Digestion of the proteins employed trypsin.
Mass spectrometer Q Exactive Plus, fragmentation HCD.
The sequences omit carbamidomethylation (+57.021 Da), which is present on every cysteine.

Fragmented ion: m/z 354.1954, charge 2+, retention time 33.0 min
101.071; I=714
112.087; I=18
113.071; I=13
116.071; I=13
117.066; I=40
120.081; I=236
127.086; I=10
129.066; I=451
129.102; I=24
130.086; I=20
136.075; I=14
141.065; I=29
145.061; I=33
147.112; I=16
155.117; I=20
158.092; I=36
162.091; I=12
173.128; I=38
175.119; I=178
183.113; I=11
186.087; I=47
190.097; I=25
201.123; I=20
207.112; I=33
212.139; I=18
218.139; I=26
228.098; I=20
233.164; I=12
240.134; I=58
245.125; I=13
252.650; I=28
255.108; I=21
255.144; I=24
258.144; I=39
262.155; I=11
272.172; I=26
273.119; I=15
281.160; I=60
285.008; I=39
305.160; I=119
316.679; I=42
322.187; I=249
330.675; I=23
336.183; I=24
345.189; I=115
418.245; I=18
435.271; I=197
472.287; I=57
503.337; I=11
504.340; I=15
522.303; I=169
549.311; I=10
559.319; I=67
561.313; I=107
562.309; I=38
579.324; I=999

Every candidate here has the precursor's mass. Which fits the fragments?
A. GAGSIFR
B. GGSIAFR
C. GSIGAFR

Answer: A
Series b and y, matched ions: 8 for A, 2 for B and 4 for C.

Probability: 0.99
Marked peaks: 175.119: y1 | 322.187: y2 | 435.271: y3 | 522.303: y4 | 579.324: y5 | 129.066: b2 | 186.087: b3 | 273.119: b4 | 305.160: y2-NH3 | 418.245: y3-NH3 | 252.650: y4-H2O^2 | 561.313: y5-H2O | 281.160: y5-H2O^2 | 316.679: y6-H2O^2 | 255.108: b4-H2O | 101.071: a2 | 158.092: a3 | 245.125: a4 | 345.189: precursor-H2O^2 | 117.066: int GS-CO | 145.061: int GS | 173.128: int SI-CO | 183.113: int SI-H2O | 201.123: int SI | 240.134: int GSI-H2O | 258.144: int GSI | 112.087: R-NH3 immonium | 120.081: F immonium